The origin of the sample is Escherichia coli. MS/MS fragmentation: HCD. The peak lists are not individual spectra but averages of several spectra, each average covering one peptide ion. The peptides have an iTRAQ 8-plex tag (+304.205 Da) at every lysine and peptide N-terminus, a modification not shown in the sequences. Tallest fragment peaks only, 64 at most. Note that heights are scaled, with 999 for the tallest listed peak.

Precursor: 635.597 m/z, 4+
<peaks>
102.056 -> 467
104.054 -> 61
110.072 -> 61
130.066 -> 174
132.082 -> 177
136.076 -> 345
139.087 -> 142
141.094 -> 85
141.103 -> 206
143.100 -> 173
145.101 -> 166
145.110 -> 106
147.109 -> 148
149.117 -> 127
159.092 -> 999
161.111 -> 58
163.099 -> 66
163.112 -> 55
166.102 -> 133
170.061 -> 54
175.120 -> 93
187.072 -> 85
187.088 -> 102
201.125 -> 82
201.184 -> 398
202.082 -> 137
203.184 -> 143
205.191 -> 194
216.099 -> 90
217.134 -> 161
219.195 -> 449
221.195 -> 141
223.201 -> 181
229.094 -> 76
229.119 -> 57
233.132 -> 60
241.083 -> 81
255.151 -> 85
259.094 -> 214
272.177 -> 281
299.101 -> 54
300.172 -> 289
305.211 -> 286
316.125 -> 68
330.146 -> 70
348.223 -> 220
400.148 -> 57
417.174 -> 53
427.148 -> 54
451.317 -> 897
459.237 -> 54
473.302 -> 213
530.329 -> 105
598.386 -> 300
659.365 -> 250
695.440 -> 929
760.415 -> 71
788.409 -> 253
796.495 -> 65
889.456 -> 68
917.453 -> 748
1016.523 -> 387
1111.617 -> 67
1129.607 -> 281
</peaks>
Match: PAGEEEVLWLSNNTPFK
Chance of being right: 99%
Protein: Putative glucose-6-phosphate 1-epimerase (yeaD, P39173)
Organism: Escherichia coli
Fragment matches:
imm E 102.056
imm W 159.092
GE internal 187.072
LS internal 201.125
SN internal 202.082
NT internal 216.099
NN internal 229.094
EV internal 229.119
EE-H2O internal 241.083
EE internal 259.094
LW-CO internal 272.177
LW internal 300.172
intact tag 305.211
SNN internal 316.125
NNT internal 330.146
y3 2+ 348.223
SNNT internal 417.174
y1 451.317
b2 473.302
b3 530.329
y2 598.386
b4 659.365
y3 695.440
a5 760.415
b5 788.409
y4 796.495
a6 889.456
b6 917.453
b7 1016.523
y7 1111.617
b8 1129.607